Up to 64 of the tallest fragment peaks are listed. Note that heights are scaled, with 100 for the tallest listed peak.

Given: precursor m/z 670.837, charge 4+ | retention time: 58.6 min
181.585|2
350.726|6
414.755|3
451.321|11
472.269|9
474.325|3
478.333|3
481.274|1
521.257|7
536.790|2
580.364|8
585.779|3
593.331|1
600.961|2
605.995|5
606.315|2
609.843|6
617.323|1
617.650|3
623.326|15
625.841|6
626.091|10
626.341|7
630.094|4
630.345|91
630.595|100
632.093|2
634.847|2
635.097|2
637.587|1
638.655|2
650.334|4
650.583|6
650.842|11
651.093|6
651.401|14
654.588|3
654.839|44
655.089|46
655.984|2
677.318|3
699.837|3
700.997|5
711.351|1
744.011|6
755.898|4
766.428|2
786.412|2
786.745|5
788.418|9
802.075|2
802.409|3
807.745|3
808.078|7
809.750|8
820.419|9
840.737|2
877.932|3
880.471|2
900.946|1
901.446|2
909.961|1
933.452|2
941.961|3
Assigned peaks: b4-H3PO4^2+ at 350.726, b5-H3PO4^2+ at 414.755, y1 at 451.321, b6-H3PO4^2+ at 472.269, y6-H2O^2+ at 481.274, b6^2+ at 521.257, b7-H3PO4^2+ at 536.790, y2 at 580.364, b7^2+ at 585.779, b8-H3PO4^2+ at 593.331, b12^3+ at 600.961, b9-H3PO4^2+ at 650.842, y3 at 651.401, precursor-CH4SO^4+ at 654.839, precursor-CH4SO^4+ M+1 at 655.089, b14^3+ at 677.318, b9^2+ at 699.837, b15^3+ at 700.997, b16^3+ at 744.011, y10^2+ at 755.898, y4 at 766.428, y11-CH4SO^2+ at 788.418, b11-H3PO4^2+ at 802.409, y11^2+ at 820.419, y12^2+ at 877.932, y5 at 880.471, b12^2+ at 900.946, b12^2+ M+1 at 901.446, y13-CH4SO^2+ at 909.961, y13-NH3^2+ at 933.452, y13^2+ at 941.961
Candidate peptides:
* (tmtpro)-GRLS(ph)QDEIDRM(ox)VNDAEK(tmtpro) (0.99)
Elemental formula: C95[13C]14H185N28[15N]4O41PS; Monoisotopic mass: 2679.3184 Da; Bonds covered: 10 of 16; Observed mass: 2679.319 Da; Residues the ladder does not order: G1-S4, I8-D9, R10-V12

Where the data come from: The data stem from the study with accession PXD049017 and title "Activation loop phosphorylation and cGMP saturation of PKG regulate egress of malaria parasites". Biological source: Plasmodium falciparum 3D7. Conditions of this sample: strain: 3D7; material: schizonts; treatment: compound 2 for 2 h then washout for 15 min; extract: phosphopeptides (SMOAC TiO2 and Fe-NTA), high pH reversed-phase fraction; tmt mix: PKG-GFP control, pkg T695A and pkg T695E lines (rapamycin treated), 3 biological x 2 technical replicates; fraction: 4. Digestion enzyme: trypsin. Instrument and fragmentation method: Orbitrap Eclipse, CID.